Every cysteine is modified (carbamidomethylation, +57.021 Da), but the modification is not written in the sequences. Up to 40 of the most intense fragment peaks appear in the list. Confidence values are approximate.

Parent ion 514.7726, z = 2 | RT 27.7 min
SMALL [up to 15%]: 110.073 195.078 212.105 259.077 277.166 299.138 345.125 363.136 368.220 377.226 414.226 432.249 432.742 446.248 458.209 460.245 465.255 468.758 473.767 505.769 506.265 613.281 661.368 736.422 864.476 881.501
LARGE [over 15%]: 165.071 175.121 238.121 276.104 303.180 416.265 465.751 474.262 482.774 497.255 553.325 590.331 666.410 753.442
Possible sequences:
1) M[Oxidation]QSLHLQR (confidence 99%)
Theoretical neutral mass: 1027.5233 Da
Cleavages seen: 7 of 7
Protein: Rho GTPase-activating protein 12 (ARHGAP12, Q8IWW6)
Location: 95-102
Precursor neutral mass: 1027.531 Da
Peaks accounted for:
175.121 → y1
303.180 → y2
416.265 → y3
553.325 → y4
277.166 → y4++
666.410 → y5
753.442 → y6
377.226 → y6++
881.501 → y7
276.104 → b2
363.136 → b3
613.281 → b5
736.422 → y6-NH3
368.220 → y6-H2O++
864.476 → y7-NH3
432.249 → y7-H2O++
432.742 → y7-NH3++
212.105 → b2-CH4SO
259.077 → b2-NH3
299.138 → b3-CH4SO
345.125 → b3-H2O
458.209 → b4-H2O
482.774 → parent-CH4SO++
505.769 → parent-H2O++
506.265 → parent-NH3++
110.073 → immonium H

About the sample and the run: Sample origin: Homo sapiens. Fragmentation: HCD.